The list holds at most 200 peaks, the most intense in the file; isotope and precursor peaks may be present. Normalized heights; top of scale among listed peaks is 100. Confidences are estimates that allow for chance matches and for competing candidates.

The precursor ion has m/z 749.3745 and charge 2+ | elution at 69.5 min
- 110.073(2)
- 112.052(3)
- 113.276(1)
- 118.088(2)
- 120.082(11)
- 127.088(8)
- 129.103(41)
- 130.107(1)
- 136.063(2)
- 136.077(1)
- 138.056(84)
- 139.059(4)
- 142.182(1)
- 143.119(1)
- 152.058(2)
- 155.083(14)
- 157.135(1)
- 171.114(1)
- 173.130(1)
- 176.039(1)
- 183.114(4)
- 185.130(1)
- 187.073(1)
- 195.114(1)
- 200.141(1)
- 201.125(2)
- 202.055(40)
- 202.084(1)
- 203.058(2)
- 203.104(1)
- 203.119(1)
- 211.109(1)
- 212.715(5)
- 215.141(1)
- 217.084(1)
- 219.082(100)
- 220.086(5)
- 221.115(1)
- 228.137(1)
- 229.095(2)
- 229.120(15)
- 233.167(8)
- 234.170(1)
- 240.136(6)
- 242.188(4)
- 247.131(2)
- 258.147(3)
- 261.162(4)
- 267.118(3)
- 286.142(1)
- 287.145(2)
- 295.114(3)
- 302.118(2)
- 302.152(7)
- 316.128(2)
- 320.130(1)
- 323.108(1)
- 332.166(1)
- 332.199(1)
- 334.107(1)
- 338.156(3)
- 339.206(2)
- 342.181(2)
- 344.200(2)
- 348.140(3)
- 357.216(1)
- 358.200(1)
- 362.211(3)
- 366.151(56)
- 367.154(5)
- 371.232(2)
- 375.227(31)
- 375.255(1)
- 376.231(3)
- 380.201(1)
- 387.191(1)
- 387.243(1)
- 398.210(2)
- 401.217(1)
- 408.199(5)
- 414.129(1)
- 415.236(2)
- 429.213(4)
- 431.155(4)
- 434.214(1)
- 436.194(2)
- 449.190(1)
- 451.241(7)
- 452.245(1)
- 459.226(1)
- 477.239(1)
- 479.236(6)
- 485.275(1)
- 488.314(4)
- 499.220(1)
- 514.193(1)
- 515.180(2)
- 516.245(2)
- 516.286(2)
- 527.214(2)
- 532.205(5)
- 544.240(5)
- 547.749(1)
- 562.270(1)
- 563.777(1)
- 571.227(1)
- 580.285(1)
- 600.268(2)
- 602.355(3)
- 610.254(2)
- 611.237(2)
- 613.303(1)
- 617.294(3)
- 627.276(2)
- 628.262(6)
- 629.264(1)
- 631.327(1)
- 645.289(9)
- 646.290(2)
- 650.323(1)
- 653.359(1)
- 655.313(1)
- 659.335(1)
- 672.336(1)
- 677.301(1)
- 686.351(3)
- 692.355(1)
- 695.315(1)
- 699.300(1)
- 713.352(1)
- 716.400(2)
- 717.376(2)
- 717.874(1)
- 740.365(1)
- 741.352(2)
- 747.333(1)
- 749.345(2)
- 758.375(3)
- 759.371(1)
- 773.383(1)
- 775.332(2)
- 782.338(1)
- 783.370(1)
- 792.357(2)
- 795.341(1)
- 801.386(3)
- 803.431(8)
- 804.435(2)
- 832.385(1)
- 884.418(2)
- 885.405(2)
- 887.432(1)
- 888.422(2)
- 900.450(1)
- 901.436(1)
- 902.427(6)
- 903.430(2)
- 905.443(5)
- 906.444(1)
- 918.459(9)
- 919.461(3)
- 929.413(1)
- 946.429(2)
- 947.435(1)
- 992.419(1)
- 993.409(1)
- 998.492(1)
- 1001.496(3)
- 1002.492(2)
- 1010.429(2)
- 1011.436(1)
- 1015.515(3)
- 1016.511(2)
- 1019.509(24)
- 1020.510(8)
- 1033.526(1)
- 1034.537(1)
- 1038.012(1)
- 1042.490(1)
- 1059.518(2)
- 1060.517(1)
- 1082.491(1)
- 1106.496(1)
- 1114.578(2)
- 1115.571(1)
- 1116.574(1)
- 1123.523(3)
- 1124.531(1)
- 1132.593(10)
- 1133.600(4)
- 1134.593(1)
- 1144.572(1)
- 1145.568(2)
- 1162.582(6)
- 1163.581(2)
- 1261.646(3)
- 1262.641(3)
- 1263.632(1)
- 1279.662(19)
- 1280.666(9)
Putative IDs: {"AM(+15.99)FLTDSNNIKEV": "secure, 99%"}
PTMs: oxidation on M2; Chemical formula: C64H104N16O23S; Theoretical neutral mass: 1496.7181 Da; Explained intensity: 57%; Protein match: Lysine--tRNA ligase (KARS1, Q15046); Residues: 555-567; Measured neutral mass: 1496.734 Da; Order not shown by the fragments: A1-M2
Ion assignments: y1 = 118.09, F immonium = 120.08, b2-CH4SO = 155.08, int. NI-CO = 200.14, int. SN = 202.08, int. LT = 215.14, int. TD = 217.08, b2 = 219.08, b2 13C = 220.09, int. NI = 228.14, int. NN = 229.10, y2-H2O = 229.12, int. FL-CO = 233.17, int. FL-CO 13C = 234.17, int. KE-H2O = 240.14, int. IK = 242.19, y2 = 247.13, int. KE = 258.15, int. FL = 261.16, int. M(+15.99)F-CO = 267.12, int. M(+15.99)F = 295.11, b3-CH4SO = 302.15, int. SNN = 316.13, a3 = 338.16, int. NNI = 342.18, int. FLT-H2O = 344.20, b3-H2O = 348.14, y3-H2O = 357.22, y3-NH3 = 358.20, int. FLT = 362.21, b3 = 366.15, b3 13C = 367.15, int. IKE = 371.23, y3 = 375.23, y3 13C = 376.23, int. M(+15.99)FL = 408.20, b4-CH4SO = 415.24, int. SNNI = 429.21, int. DSNN = 431.16, a4 = 451.24, a4 13C = 452.25, int. FLTD = 477.24, b4 = 479.24, int. NIKE = 485.28, y4 = 488.31, b5-CH4SO = 516.29, b5-H2O = 562.27, b5 = 580.29, y5 = 602.36, y11-H2O^2+ = 631.33, b6-H2O = 677.30, b6 = 695.32, y6 = 716.40, precursor-CH4SO^2+ = 717.38, precursor-CH4SO^2+ 13C = 717.87, precursor-H2O^2+ = 740.37, b7 = 782.34, y7 = 803.43, y7 13C = 804.44, b8-CH4SO = 832.39, y8-H2O = 900.45, y8-NH3 = 901.44, y8 = 918.46, y8 13C = 919.46, b9-CH4SO = 946.43, b9-CH4SO 13C = 947.44, b9-H2O = 992.42, b9-NH3 = 993.41, y9-H2O = 1001.50, y9-H2O 13C = 1002.49, b9 = 1010.43, b9 13C = 1011.44, y9 = 1019.51, y9 13C = 1020.51, b10-CH4SO = 1059.52, b10-CH4SO 13C = 1060.52, b10-NH3 = 1106.50, y10-H2O = 1114.58, y10-H2O 13C = 1115.57, y10-H2O 13C2 = 1116.57, b10 = 1123.52, b10 13C = 1124.53, y10 = 1132.59, y10 13C = 1133.60, y10 13C2 = 1134.59, y11-H2O = 1261.65, y11-H2O 13C = 1262.64, y11-H2O 13C2 = 1263.63, y11 = 1279.66, y11 13C = 1280.67

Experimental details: Organism: Homo sapiens. The sample: strain: HAP1; material: cultured cells; extract: HLA class I immunopeptides (W6/32 immunoprecipitation). Measurement was carried out with no protease digestion. Acquisition details: instrument Q Exactive HF, fragmentation HCD.